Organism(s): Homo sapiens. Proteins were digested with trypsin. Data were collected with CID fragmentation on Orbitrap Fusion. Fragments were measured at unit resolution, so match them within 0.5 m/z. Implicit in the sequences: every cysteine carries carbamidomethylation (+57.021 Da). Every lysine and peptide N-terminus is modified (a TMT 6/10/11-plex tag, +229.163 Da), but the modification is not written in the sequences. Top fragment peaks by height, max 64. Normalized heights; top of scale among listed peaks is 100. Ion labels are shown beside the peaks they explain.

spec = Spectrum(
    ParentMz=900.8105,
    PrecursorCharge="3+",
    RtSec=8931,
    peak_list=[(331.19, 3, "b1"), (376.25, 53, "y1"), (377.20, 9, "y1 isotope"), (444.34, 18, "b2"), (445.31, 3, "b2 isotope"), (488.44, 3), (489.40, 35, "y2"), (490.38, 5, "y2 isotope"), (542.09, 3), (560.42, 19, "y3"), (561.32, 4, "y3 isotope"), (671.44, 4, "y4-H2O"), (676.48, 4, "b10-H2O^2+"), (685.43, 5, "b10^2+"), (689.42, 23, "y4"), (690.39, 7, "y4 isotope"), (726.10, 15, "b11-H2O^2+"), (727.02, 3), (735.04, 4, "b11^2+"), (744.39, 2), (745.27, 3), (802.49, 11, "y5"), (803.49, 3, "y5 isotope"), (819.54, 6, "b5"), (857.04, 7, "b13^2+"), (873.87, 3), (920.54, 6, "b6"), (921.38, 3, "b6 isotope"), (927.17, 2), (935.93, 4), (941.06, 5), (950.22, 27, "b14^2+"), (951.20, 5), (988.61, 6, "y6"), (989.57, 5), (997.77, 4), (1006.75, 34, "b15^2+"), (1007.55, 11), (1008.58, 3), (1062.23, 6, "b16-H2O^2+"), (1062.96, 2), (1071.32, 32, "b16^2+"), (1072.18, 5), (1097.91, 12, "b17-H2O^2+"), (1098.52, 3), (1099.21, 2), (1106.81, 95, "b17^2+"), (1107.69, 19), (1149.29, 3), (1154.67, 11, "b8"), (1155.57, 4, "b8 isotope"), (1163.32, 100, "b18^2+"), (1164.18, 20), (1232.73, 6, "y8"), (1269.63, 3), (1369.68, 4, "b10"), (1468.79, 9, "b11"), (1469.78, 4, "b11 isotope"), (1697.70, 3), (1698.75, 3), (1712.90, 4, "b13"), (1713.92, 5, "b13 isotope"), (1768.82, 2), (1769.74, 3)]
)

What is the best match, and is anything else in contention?
TIPDYTSFNTVDEWLEAIK - 99%

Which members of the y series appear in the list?
y1, y2, y3, y4, y5, y6 and y8.

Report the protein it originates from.
Ephrin type-B receptor 2 (EPHB2, P29323), residues 908 to 926.

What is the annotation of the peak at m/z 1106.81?
Ion: b17^2+. m/z: 1106.81. Corresponds to the first 17 residues (TIPDYTSFNTVDEWLEA), charge 2+.